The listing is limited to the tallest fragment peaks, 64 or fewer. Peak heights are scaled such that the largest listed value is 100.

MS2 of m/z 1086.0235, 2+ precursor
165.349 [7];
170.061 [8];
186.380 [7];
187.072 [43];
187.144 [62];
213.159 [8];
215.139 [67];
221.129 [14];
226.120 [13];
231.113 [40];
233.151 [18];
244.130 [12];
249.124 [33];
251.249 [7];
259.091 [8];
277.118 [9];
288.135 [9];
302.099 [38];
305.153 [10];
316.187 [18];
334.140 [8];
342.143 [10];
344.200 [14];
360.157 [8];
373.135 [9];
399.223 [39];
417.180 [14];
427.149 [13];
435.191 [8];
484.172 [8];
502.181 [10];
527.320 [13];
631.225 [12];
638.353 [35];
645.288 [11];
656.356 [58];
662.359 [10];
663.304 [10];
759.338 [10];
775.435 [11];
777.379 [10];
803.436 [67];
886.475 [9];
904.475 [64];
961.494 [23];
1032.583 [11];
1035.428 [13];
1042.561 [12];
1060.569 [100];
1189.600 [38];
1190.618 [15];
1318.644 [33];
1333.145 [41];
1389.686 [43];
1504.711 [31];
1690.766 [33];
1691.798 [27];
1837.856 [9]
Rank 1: LGLDKEFTGVEEADGEFTLT [99%]
Mass error: +0.3 ppm | Share of listed intensity explained: 71% | Observed mass: 2170.032 Da | Order taken from the database: L1-D4, G15-E16, L19-T20
Explained peaks:
- int AD, 187.07
- y2-H2O, 215.14
- int FT-CO, 221.13
- int FT-H2O, 231.11
- y2, 233.15
- int DK, 244.13
- int FT, 249.12
- int EE, 259.09
- int EF, 277.12
- int DGE, 302.10
- y3-H2O, 316.19
- int GEF, 334.14
- int EADG, 373.14
- b4, 399.22
- b5, 527.32
- b6-H2O, 638.35
- b6, 656.36
- a7, 775.44
- b7, 803.44
- b8-H2O, 886.48
- b8, 904.48
- b9, 961.49
- b10-H2O, 1042.56
- b10, 1060.57
- b11, 1189.60
- b12, 1318.64
- b13, 1389.69
- b14, 1504.71
- b16, 1690.77
- b17, 1837.86

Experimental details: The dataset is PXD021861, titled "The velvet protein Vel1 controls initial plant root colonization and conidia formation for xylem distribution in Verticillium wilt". organism=Verticillium dahliae JR2. Sample details: strain: JR2; material: mycelium; medium: potato dextrose medium; time: 72 h growth; extract: GFP-Trap affinity pull-down. Proteins were subjected to digestion with trypsin. Instrument = Q Exactive HF. These are deconvoluted peaks, so an ion of higher charge, the precursor included, can appear at its 1+ m/z.